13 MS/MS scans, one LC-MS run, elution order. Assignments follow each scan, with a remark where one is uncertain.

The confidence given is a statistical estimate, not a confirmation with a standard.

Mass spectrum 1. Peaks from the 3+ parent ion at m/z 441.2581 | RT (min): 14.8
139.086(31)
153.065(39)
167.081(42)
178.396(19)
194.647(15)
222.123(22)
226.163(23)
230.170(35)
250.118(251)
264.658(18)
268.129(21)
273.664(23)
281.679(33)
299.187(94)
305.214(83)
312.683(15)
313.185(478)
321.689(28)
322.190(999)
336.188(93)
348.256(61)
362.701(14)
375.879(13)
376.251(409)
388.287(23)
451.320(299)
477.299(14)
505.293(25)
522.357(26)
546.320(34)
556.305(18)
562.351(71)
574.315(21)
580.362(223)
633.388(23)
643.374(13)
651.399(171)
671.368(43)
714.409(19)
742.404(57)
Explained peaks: {"y1": 451.32, "y1^2": 226.16, "y2": 580.36, "y3": 651.40, "b1": 376.25, "b2": 505.29, "b3": 574.32, "b4": 671.37, "b5": 742.40, "y2-18": 562.35, "y2-18^2": 281.68, "y3-18": 633.39, "b3-18": 556.31, "a1": 348.26, "a2": 477.30, "a3": 546.32, "a4": 643.37, "a5": 714.41, "tag ion": 305.21}
Proposed sequence: [TMTpro]-AES[Dehydrated]PAEK[TMTpro] 0.90

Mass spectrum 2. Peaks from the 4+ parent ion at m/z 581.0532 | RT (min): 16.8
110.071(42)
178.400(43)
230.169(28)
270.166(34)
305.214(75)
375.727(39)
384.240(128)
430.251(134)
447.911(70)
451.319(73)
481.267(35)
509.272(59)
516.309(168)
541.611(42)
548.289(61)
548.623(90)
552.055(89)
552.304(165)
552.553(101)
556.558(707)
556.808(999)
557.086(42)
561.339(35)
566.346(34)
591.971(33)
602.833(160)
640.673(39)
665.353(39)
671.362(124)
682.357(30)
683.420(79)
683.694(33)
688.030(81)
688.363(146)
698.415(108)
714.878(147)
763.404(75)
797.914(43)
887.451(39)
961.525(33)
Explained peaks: {"y1": 451.32, "y2": 566.35, "y7": 961.53, "y7^2": 481.27, "y9^2": 602.83, "y10^2": 671.36, "y10^3": 447.91, "y11^2": 714.88, "y12^2": 763.40, "y12^3": 509.27, "b2": 516.31, "y13-98^2": 797.91, "b4-98": 698.42, "parent-98^4": 556.56, "immonium H": 110.07, "tag ion": 305.21, "parent-98^4 13C": 556.81}
Proposed sequence: [TMTpro]-PNIS[Phospho]PSHSRPPGGSDK[TMTpro] 0.99

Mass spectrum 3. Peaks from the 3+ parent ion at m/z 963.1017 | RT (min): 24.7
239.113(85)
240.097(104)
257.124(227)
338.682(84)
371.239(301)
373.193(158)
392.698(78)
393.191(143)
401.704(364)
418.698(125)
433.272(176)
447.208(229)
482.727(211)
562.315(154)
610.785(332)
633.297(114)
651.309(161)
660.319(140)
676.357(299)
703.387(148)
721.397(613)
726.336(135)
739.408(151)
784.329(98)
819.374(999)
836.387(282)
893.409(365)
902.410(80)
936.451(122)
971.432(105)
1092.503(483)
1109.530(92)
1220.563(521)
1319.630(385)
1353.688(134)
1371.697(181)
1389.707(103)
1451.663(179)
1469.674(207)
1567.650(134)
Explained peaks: {"y3": 371.24, "y7": 819.37, "y15": 1567.65, "y15^2": 784.33, "b1": 433.27, "b2": 562.32, "b3": 676.36, "b4": 836.39, "b5": 893.41, "b7": 1092.50, "b8": 1220.56, "b9": 1319.63, "y7-98": 721.40, "y8-98": 902.41, "y15-98": 1469.67, "QQ internal": 257.12}
Proposed sequence: [TMTpro]-QENC[Carbamidomethyl]GAQQVPAGPGTST[Phospho]PPSS[Phospho]PVR at M+1 0.80 / [TMTpro]-QENC[Carbamidomethyl]GAQQVPAGPGTST[Phospho]PPS[Phospho]SPVR at M+1 0.10
Too few site-determining ions to place the modification firmly.

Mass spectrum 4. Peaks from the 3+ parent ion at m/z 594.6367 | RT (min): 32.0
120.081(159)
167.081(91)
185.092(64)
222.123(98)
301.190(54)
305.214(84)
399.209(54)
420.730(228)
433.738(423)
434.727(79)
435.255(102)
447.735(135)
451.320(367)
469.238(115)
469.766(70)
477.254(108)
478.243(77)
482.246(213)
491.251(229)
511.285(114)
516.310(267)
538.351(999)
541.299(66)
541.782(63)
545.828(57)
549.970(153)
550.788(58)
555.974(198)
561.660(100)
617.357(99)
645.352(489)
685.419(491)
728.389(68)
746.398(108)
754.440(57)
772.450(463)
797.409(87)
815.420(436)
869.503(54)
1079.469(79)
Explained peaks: {"y1": 451.32, "y2": 538.35, "y3": 685.42, "y4": 772.45, "y5": 869.50, "y5^2": 435.26, "b2": 516.31, "b3": 645.35, "b4": 746.40, "y4-18": 754.44, "y6-98^2": 469.77, "b4-18": 728.39, "b5-98": 815.42, "b7-18": 1079.47, "a3": 617.36, "PS-18 internal": 167.08, "PS internal": 185.09, "immonium F": 120.08, "tag ion": 305.21}
Proposed sequence: [TMTpro]-PNETS[Phospho]PSFSK[TMTpro] 0.99

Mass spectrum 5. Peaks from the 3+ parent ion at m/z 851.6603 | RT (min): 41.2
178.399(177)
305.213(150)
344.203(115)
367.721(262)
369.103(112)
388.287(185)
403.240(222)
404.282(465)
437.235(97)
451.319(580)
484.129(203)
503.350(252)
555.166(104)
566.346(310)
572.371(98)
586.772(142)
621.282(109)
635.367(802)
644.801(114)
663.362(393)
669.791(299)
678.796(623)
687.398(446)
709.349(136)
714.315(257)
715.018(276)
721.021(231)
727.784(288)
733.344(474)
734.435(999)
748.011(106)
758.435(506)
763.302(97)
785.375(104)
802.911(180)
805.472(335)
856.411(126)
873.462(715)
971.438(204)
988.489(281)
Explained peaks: {"y1": 451.32, "y2": 566.35, "y3": 733.34, "b1": 404.28, "b2": 503.35, "b4": 785.38, "b5": 856.41, "b6": 971.44, "y3-98": 635.37, "y4-98": 734.44, "y4-98^2": 367.72, "y5-98": 805.47, "y5-98^2": 403.24, "b3-98": 572.37, "b4-98": 687.40, "b5-98": 758.44, "b6-98": 873.46, "b7-98": 988.49, "tag ion": 305.21}
Proposed sequence: [TMTpro]-VVS[Phospho]DADDS[Phospho]DS[Phospho]DAVS[Phospho]DK[TMTpro] 0.99

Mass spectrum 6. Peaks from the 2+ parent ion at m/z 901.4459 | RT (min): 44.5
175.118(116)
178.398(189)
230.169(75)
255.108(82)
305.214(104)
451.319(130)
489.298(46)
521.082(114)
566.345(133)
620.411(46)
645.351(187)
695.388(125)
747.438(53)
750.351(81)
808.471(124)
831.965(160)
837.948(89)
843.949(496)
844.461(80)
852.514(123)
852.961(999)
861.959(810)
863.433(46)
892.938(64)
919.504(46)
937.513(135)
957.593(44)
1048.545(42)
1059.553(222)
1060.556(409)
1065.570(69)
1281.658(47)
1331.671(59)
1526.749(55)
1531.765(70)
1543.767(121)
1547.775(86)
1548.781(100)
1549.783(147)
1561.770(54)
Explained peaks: {"y1": 175.12, "y7": 750.35, "y8": 863.43, "y10": 1059.55, "b2": 489.30, "b4-98": 645.35, "tag ion": 305.21}
Proposed sequence: [TMTpro]-PSSS[Phospho]PVIFAGGQDR 0.75 / [TMTpro]-PSS[Phospho]SPVIFAGGQDR 0.10 / none of these 0.15
Too few site-determining ions to place the modification firmly.

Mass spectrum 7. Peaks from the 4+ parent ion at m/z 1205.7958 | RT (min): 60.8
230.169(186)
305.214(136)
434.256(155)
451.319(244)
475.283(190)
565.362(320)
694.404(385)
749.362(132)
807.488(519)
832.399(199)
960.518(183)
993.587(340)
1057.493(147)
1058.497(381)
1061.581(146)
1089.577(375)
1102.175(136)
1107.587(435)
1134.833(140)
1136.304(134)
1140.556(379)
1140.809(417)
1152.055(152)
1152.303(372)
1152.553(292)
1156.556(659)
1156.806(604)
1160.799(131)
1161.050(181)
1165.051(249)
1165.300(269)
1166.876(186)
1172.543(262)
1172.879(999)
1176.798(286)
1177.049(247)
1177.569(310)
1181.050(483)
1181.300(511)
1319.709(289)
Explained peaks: {"y1": 451.32, "y2": 565.36, "y3": 694.40, "y4": 807.49, "y6": 993.59, "y9": 1319.71, "b1": 434.26, "b4": 749.36, "b5-98": 832.40, "parent-98^4": 1181.05, "tag ion": 305.21, "parent-98^4 13C": 1181.30}
Proposed sequence: [TMTpro]-EGEET[Phospho]EGS[Phospho]EEDDK[TMTpro]ENDK[TMTpro]TEEM[Oxidation]PNDSVLENK[TMTpro] at M+1 0.50 / [TMTpro]-EGEET[Phospho]EGSEEDDK[TMTpro]ENDK[TMTpro]T[Phospho]EEM[Oxidation]PNDSVLENK[TMTpro] at M+1 0.20 / [TMTpro]-EGEET[Phospho]EGSEEDDK[TMTpro]EN[Deamidated]DK[TMTpro]T[Phospho]EEM[Oxidation]PNDSVLENK[TMTpro] 0.10 / [TMTpro]-EGEETEGS[Phospho]EEDDK[TMTpro]ENDK[TMTpro]T[Phospho]EEM[Oxidation]PNDSVLENK[TMTpro] at M+1 0.10

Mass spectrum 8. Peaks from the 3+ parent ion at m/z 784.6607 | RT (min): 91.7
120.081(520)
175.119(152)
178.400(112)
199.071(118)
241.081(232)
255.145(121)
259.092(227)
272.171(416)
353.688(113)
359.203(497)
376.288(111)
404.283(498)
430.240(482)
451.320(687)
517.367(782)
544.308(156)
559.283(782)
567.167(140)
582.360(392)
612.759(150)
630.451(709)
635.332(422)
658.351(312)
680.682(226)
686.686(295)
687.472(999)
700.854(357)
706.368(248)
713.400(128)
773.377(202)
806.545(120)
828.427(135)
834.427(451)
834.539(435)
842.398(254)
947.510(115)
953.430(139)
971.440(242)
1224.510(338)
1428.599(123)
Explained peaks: {"y1": 175.12, "y2": 272.17, "y3": 359.20, "y4": 430.24, "y5": 559.28, "y6": 658.35, "y7": 773.38, "b1": 404.28, "b2": 517.37, "b3": 630.45, "b4": 687.47, "b5": 834.54, "y2-17": 255.15, "y8-98": 842.40, "y9-98": 971.44, "a1": 376.29, "a5": 806.55, "immonium F": 120.08}
Proposed sequence: [TMTpro]-VLLGFS[Phospho]S[Phospho]DES[Phospho]DVEASPR 0.95

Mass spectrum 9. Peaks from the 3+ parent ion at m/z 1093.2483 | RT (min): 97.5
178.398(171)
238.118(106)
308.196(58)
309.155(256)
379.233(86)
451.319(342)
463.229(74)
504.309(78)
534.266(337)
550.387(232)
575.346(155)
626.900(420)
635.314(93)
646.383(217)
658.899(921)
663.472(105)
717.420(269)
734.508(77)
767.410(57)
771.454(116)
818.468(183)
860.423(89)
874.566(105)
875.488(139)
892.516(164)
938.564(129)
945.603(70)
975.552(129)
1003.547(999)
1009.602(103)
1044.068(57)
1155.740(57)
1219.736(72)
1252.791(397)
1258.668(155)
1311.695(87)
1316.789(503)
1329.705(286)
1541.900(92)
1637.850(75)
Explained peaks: {"y1": 451.32, "y2": 550.39, "y3": 663.47, "y4": 734.51, "y6": 938.56, "y7": 1009.60, "y9": 1219.74, "y10": 1316.79, "y10^2": 658.90, "y13": 1541.90, "y13^2": 771.45, "b3": 504.31, "b4": 575.35, "b5": 646.38, "b6": 717.42, "b7": 818.47, "b8": 875.49, "b9": 1003.55, "b12": 1258.67, "b13": 1329.71, "y6-64": 874.57, "y7-64": 945.60, "y9-64": 1155.74, "y10-64": 1252.79, "y10-64^2": 626.90, "b13-18": 1311.70, "b17-98": 1637.85, "a9": 975.55, "PPL internal": 308.20, "APPL internal": 379.23}
Proposed sequence: [TMTpro]-GAAAAATGQPGTAPAGT[Phospho]PGAPPLAGM[Oxidation]AIVK[TMTpro] at M+1 0.99

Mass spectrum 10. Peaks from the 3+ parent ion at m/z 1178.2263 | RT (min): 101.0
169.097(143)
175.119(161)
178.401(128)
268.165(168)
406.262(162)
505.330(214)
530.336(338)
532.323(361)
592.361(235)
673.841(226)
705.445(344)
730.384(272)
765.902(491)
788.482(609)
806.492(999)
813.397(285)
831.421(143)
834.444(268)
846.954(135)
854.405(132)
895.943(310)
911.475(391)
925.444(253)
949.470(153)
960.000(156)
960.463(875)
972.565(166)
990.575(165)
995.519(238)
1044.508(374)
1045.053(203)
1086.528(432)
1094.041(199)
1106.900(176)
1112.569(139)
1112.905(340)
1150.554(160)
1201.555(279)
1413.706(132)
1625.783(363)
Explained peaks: {"y1": 175.12, "y4": 532.32, "y7": 834.44, "y8": 949.47, "y9": 1086.53, "y10": 1201.56, "y12": 1413.71, "y14": 1625.78, "y14^2": 813.40, "b1": 406.26, "b2": 505.33, "b3": 592.36, "b4": 705.45, "b5": 806.49, "b7": 990.58, "b5-18": 788.48, "b7-18": 972.57}
Proposed sequence: [TMTpro]-TVSLTPSPT[Phospho]TQVET[Phospho]PDLVDHDNTSPLFR at M+1 0.35 / [TMTpro]-TVSLTPSPTT[Phospho]QVET[Phospho]PDLVDHDNTSPLFR at M+1 0.30 / [TMTpro]-TVSLTPS[Phospho]PTTQVET[Phospho]PDLVDHDNTSPLFR at M+1 0.20
Too few site-determining ions to place the modification firmly.

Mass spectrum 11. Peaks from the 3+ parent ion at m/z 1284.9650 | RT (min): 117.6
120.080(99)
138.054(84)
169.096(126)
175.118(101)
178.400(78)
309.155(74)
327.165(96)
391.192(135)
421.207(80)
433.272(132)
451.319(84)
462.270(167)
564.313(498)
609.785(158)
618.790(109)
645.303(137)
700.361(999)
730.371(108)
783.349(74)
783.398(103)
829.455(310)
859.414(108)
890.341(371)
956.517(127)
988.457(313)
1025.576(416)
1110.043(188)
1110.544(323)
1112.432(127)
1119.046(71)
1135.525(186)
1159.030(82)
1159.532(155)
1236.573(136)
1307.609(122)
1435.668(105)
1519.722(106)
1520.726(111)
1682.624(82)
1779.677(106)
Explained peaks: {"y1": 175.12, "y6": 700.36, "b2": 433.27, "b3": 564.31, "b6": 829.46, "b8": 1025.58, "y7-98": 783.40, "PAGT internal": 327.17, "PPAPV internal": 462.27}
Proposed sequence: [TMTpro]-GAMPPAPVPAGTPAPPGPATMM[Oxidation]PDGTLGLT[Phospho]PPTTER at M+1 0.30 / [TMTpro]-GAMPPAPVPAGTPAPPGPATM[Oxidation]MPDGTLGLT[Phospho]PPTTER at M+1 0.25 / none of these 0.45
Too few site-determining ions to place the modification firmly.

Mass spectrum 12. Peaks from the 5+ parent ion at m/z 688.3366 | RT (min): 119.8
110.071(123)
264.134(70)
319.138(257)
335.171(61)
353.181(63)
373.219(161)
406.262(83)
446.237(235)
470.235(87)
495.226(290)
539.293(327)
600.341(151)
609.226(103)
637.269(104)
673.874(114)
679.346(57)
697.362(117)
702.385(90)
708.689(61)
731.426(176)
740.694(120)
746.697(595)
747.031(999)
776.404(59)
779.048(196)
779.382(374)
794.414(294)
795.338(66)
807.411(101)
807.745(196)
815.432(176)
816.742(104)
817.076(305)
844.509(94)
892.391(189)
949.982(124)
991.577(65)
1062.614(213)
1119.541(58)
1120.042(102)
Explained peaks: {"y3": 373.22, "y5": 637.27, "y5^2": 319.14, "y7": 795.34, "y8": 892.39, "y9^2": 495.23, "b1": 406.26, "b4": 731.43, "b5": 844.51, "b6": 991.58, "b7": 1062.61, "b8^2": 600.34, "b9^2": 673.87, "b10^2": 702.39, "b12^2": 815.43, "b15^2": 949.98, "b16^3": 679.35, "b18^2": 1119.54, "b18^3": 746.70, "b19^3": 779.05, "b20^3": 816.74, "y5-98": 539.29, "y7-98": 697.36, "y8-98": 794.41, "y9-98^2": 446.24, "PPSA internal": 353.18, "PGDHSD internal": 609.23, "immonium H": 110.07, "b18^3 13C": 747.03, "b19^3 13C": 779.38, "b20^3 13C": 817.08, "b18^2 13C": 1120.04}
Proposed sequence: [TMTpro]-TPLDLFAHFGPEPGDHSDPLPPSAPS[Phospho]PTR at M+1 0.98

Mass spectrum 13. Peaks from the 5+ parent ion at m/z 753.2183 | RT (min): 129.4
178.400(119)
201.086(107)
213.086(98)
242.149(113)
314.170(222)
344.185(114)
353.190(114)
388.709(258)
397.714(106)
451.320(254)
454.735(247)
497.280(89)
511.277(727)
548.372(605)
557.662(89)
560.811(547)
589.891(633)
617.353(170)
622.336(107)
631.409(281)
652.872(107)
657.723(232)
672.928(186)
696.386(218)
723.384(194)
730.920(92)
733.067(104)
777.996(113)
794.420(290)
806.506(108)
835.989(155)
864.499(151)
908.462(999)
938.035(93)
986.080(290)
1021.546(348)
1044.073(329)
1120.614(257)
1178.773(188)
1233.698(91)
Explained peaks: {"y1": 451.32, "y2": 548.37, "y5": 1178.77, "y5^2": 589.89, "y7^2": 730.92, "y9^2": 835.99, "y9^3": 557.66, "y10^2": 864.50, "y11^2": 938.04, "y13^2": 1044.07, "y13^3": 696.39, "b3": 622.34, "b4": 723.38, "b5": 794.42, "b6": 908.46, "b7": 1021.55, "b8": 1120.61, "b9": 1233.70, "y6-98^2": 631.41, "AE internal": 201.09, "PD internal": 213.09, "IQ internal": 242.15, "LAE internal": 314.17}
Proposed sequence: [TMTpro]-ESTTANIVLAEIQPDFGPLTT[Phospho]PTK[TMTpro]PK[TMTpro] at M+1 0.98

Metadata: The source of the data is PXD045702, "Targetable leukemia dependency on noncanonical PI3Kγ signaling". Organism of origin: Homo sapiens. Sample details: extract: phosphopeptide enrichment (Fe-NTA). Proteins were proteolysed with trypsin. How were the spectra acquired? On Orbitrap Fusion Lumos, using HCD.